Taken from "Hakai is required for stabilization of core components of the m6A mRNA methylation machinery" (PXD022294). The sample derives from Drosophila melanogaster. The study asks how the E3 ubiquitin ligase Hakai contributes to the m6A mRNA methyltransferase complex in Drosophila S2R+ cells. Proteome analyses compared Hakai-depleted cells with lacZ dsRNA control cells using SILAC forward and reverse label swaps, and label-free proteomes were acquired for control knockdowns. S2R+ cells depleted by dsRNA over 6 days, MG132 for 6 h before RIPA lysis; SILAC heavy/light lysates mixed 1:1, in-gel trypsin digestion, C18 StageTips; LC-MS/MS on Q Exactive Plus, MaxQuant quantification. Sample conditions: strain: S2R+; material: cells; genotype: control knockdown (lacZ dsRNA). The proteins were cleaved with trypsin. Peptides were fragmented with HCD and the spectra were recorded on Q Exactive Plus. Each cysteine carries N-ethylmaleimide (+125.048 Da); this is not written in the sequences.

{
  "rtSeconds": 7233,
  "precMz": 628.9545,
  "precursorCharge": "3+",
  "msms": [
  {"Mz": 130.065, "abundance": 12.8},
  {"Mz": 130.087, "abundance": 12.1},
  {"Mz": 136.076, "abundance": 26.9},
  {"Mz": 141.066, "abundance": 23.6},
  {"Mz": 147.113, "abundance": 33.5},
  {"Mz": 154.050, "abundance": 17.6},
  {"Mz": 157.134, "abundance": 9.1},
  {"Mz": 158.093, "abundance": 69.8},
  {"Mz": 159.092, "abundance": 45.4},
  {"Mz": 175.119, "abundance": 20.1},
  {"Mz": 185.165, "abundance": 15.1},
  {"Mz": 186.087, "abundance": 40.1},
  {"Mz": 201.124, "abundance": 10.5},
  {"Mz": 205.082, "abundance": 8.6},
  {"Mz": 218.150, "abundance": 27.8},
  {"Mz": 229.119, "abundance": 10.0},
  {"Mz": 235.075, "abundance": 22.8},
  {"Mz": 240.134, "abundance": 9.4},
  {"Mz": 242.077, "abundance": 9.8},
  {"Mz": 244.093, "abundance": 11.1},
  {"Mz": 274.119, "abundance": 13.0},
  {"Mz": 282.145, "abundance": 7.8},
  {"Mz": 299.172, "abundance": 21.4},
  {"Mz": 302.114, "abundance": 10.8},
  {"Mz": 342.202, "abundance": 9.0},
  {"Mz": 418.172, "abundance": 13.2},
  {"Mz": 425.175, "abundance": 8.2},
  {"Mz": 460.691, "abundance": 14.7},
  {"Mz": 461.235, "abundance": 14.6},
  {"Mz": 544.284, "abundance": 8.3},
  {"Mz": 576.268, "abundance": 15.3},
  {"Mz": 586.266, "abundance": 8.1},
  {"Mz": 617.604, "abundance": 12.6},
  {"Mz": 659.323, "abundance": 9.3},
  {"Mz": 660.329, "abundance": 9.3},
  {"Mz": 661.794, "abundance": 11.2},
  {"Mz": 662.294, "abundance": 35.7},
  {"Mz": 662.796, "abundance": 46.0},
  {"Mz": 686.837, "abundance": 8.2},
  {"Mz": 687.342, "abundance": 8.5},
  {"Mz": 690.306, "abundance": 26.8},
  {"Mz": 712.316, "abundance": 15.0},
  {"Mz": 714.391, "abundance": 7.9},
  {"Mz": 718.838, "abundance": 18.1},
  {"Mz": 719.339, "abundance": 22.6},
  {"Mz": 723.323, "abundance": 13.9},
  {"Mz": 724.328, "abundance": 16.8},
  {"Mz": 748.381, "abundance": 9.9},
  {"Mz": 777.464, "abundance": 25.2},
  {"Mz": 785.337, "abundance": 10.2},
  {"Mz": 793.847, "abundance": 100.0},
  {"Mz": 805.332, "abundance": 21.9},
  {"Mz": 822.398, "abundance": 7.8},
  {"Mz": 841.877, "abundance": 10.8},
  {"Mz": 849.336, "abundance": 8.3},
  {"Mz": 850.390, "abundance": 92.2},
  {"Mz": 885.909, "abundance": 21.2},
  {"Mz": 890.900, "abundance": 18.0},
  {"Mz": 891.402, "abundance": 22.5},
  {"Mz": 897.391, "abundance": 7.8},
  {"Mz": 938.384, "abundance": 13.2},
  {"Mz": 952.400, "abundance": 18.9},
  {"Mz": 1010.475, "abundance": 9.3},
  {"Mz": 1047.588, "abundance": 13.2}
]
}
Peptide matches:
1. NALYRWEFDNDNEAK | high
Formula: C83H117N23O28
Calculated monoisotopic mass: 1883.8438 Da
Error: -1.1 ppm
Intensity explained: 52%
Bonds covered: 11 of 14
Protein match: Ubiquitin carboxyl-terminal hydrolase 47 (Usp47, Q24574)
Species: Drosophila melanogaster
Observed mass: 1883.842 Da
Interpreted peaks:
130.09 y1-NH3
136.08 Imm-Y
147.11 y1
158.09 a2
159.09 Imm-W
186.09 b2
201.12 y2-NH3
218.15 y2
244.09 int NE
282.15 b3-NH3
299.17 b3
461.24 y4
576.27 y5
690.31 y6
712.32 y11^2+
785.34 y12-NH3^2+
793.85 y12^2+
805.33 y7
841.88 y13-NH3^2+
850.39 y13^2+
885.91 y14^2+
952.40 y8